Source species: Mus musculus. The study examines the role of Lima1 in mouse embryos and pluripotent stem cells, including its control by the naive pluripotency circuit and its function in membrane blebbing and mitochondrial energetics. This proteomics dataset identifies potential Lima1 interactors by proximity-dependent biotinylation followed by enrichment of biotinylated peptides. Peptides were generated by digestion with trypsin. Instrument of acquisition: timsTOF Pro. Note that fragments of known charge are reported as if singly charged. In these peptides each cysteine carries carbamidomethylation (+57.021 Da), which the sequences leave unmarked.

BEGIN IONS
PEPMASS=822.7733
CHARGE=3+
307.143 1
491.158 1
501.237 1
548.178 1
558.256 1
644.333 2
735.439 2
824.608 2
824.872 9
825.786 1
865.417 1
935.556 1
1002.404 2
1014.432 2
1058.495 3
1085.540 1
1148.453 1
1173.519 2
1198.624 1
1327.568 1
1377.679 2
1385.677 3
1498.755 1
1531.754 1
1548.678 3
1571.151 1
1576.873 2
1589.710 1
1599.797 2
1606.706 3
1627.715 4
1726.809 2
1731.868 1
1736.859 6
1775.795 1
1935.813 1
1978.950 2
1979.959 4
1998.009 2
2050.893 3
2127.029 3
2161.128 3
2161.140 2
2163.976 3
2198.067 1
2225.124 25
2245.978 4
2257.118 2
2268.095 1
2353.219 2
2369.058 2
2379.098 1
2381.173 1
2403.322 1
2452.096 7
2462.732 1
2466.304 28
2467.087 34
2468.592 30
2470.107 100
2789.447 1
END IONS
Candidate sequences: {"IKPEM(ox)IGHYLGEFSITYKPVK": "80%"}
Precursor neutral mass: 2465.298 Da
Interpreted peaks: 735.439 is y6; 935.556 is y8; 1085.540 is b9; 1198.624 is b10; 1531.754 is b13; 1731.868 is b15; 1978.950 is b17-NH3; 1979.959 is b17-NH3 isotope; 2161.128 is y19-CH4SO; 2225.124 is y19; 2353.219 is y20; 2466.304 is precursor